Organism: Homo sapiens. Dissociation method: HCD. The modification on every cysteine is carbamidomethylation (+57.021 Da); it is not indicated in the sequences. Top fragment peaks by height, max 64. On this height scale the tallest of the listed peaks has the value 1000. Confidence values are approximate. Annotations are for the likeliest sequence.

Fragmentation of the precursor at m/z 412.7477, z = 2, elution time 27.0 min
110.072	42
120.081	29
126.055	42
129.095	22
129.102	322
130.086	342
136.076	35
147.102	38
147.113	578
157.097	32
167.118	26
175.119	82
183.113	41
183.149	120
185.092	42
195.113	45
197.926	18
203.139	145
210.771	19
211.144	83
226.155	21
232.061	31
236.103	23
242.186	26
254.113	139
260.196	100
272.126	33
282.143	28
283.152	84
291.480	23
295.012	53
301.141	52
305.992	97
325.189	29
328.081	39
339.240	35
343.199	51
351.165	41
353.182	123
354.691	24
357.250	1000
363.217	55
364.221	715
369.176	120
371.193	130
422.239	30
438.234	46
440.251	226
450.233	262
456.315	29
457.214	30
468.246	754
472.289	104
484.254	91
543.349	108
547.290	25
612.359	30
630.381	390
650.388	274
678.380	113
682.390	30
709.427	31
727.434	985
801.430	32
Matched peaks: [(147.113, "y1 +K"), (260.196, "y2 +L"), (357.250, "y3 +P"), (456.315, "y4 +V"), (543.349, "y5 +S"), (630.381, "y6 +S"), (727.434, "y7 +P"), (364.221, "y7++"), (195.113, "b2 +PP"), (282.143, "b3 +S"), (369.176, "b4 +S"), (468.246, "b5 +V"), (678.380, "b7 +PL"), (129.102, "y1-H2O"), (130.086, "y1-NH3"), (242.186, "y2-H2O"), (339.240, "y3-H2O"), (709.427, "y7-H2O"), (351.165, "b4-H2O"), (450.233, "b5-H2O"), (547.290, "b6-H2O"), (167.118, "a2"), (440.251, "a5"), (650.388, "a7"), (157.097, "int PS-CO"), (183.149, "int PL-CO"), (185.092, "int PS"), (211.144, "int PL"), (254.113, "int PSS-H2O"), (272.126, "int PSS"), (371.193, "int PSSV")]
Putative peptide: PPSSVPLK (99%)
PTMs: none
Molecular formula: C38H65N9O11
Explained intensity: 82%
Bonds covered: 7 of 7
Residues the ladder does not order: none